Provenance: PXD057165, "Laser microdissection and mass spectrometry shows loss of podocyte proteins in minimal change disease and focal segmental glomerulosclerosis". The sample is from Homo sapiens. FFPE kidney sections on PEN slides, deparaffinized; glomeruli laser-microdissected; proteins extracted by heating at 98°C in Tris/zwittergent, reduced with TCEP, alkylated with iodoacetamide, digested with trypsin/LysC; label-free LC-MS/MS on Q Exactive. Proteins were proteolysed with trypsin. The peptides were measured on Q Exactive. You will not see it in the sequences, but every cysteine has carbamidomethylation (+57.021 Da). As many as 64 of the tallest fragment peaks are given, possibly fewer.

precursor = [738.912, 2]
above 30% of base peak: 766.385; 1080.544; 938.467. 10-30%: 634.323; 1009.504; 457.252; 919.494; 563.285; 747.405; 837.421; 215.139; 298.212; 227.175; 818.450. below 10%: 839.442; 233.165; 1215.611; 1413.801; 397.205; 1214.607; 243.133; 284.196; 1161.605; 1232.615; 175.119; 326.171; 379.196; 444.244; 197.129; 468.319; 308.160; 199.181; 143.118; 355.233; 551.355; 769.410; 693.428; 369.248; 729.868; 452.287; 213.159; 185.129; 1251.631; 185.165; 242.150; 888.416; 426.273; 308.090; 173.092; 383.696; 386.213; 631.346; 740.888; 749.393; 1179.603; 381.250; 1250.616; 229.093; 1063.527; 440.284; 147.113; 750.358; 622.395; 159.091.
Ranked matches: {"LLAVAATAPPDAPNR": "high"}
PTMs: none
Matched intensity: 55%
Bond coverage: 10 of 14
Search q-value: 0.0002
Species: Homo sapiens
Peak labels: int(AT) at 173.092; y1 at 175.119; int(LA) at 185.129; a2 at 199.181; b2 at 227.175; int(AVA) at 242.150; int(LAV) at 284.196; b3 at 298.212; int(LAVA) at 355.233; y7^2+ at 383.696; y3 at 386.213; y4 at 457.252; b5 at 468.319; b7-H2O at 622.395; b8-H2O at 693.428; y7 at 766.385; y8 at 837.421; y9 at 938.467; y10 at 1009.504; y11 at 1080.544; y12-H2O at 1161.605; y12 at 1179.603